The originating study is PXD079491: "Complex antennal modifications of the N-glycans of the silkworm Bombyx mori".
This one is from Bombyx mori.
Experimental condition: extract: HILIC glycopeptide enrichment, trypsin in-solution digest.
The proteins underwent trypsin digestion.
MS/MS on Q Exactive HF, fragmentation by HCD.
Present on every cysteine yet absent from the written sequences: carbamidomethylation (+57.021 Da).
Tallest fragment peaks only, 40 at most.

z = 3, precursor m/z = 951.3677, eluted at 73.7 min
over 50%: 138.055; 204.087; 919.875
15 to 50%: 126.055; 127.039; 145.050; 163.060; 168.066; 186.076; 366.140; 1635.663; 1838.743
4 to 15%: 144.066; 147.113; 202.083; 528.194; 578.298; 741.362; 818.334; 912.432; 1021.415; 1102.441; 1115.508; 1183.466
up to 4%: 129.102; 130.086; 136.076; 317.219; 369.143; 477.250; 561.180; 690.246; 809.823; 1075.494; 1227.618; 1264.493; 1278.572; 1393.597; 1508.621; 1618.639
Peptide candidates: {"SNEDDYGN[Glycan:HexNAc2Hex5]YTCGLK": 0.90}
Error: +2.3 ppm
Share of listed intensity explained: 75%
Backbone bonds with an ion: 8 of 13
Observed mass: 2851.081 Da
Peak labels: 129.102 is y1-18, 130.086 is y1-17, 136.076 is Y immonium, 138.055 is HexNAc fragment, 144.066 is HexNAc fragment, 147.113 is y1, 168.066 is HexNAc-2H2O, 186.076 is HexNAc-H2O, 202.083 is b2, 204.087 is HexNAc, 317.219 is y3, 366.140 is HexHexNAc, 477.250 is y4, 528.194 is Hex2HexNAc, 561.180 is b5, 578.298 is y5, 741.362 is y6, 818.334 is Y0^2, 912.432 is y8, 919.875 is Y1^2, 1021.415 is Y2^2, 1075.494 is y9, 1102.441 is Y3^2, 1183.466 is Y4^2, 1264.493 is Y5^2, 1635.663 is Y0, 1838.743 is Y1